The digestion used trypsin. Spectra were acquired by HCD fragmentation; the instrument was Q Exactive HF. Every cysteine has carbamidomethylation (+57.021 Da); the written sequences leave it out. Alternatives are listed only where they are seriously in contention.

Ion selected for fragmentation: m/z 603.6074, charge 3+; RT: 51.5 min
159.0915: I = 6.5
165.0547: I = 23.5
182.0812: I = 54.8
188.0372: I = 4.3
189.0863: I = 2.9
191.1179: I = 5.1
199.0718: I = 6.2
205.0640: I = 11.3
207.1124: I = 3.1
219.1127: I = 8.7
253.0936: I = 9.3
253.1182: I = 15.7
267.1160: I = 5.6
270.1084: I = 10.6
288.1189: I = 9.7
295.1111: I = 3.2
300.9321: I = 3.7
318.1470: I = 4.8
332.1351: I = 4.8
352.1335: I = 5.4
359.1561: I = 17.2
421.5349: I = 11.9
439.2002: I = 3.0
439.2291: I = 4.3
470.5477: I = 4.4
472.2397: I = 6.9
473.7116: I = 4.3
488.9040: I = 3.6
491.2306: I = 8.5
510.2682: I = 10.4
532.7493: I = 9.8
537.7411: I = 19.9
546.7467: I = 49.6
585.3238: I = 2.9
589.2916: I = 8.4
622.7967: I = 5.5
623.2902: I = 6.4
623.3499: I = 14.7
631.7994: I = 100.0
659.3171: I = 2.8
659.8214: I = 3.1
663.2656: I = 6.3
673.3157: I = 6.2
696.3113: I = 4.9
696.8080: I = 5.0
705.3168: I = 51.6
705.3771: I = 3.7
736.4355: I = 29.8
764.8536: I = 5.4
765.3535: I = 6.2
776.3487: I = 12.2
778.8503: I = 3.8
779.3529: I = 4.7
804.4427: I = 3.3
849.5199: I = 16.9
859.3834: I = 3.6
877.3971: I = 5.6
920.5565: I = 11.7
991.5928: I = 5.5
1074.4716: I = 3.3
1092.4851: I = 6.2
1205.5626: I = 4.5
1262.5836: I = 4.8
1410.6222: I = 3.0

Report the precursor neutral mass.
A neutral mass of 1807.800 Da follows from (m/z − 1.00728) × 3.

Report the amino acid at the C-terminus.
It is tyrosine (Y).

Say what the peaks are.
y1 +Y = 182.08 | y2 +A = 253.12 | b2 +HD = 253.09 | b5 +WSH = 663.27 | b5++ = 332.14 | b6 +I = 776.35 | b7 +T = 877.40 | b7++ = 439.20 | b9 +SQ = 1092.49 | b9++ = 546.75 | b10 +I = 1205.56 | b11 +G = 1262.58 | b11++ = 631.80 | b12++ +M[Oxidation] = 705.32 | b13++ +F = 778.85 | b7-H2O = 859.38 | b8-H2O++ = 473.71 | b9-H2O = 1074.47 | b9-H2O++ = 537.74 | b11-H2O++ = 622.80 | b11-NH3++ = 623.29 | b12-H2O++ = 696.31 | b12-NH3++ = 696.81 | internal TS = 189.09 | internal FA-CO = 191.12 | internal GM[Oxidation] = 205.06 | internal FA = 219.11 | internal M[Oxidation]F-CO = 267.12 | internal M[Oxidation]F = 295.11 | internal IGM[Oxidation] = 318.15 | internal GM[Oxidation]F = 352.13 | internal SHIT = 439.23 | imm. W = 159.09 | b13++ iso1 = 779.35

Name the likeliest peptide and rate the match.
HDWSHITSQIGM[Oxidation]FAY (almost certain, 99%)

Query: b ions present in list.
b2, b5, b6, b7, b9, b10, b11, b12 and b13.